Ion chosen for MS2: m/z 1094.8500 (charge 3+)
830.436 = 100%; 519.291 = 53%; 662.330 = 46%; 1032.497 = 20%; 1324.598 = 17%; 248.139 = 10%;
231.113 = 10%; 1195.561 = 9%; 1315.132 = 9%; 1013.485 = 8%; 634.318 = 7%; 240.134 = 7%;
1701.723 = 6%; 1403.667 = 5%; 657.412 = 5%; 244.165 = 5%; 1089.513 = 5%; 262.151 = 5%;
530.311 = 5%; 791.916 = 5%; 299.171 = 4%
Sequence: QFSANDKVYTVEKADNFEYSDPVDGSISR as its M+1 isotope [fairly high, 90%]
Formula: C143H213N37O52 | Bond coverage: 7 of 28 | Organism: Homo sapiens | Measured neutral mass: 3281.528 Da (M+1 peak) | Residues the ladder does not order: Q1-F17, S20-D21, P22-V23, G25-I27, S28-R29
Labelled peaks: a2 (248.14) | y2 (262.15) | y5 (519.29) | y6 (634.32) | y8 (830.44) | y10 (1032.50) | y11 (1195.56) | y12 (1324.60)

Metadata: The origin of the sample is Homo sapiens. Sample conditions: material: lung tissue; clinical group: adjacent non-tumor lung; method: label-free LC-MS/MS, Q Exactive, basic reversed-phase fractionation; fraction: bRPLC fraction 11. Proteins were subjected to digestion with trypsin. How were the ions fragmented? By HCD.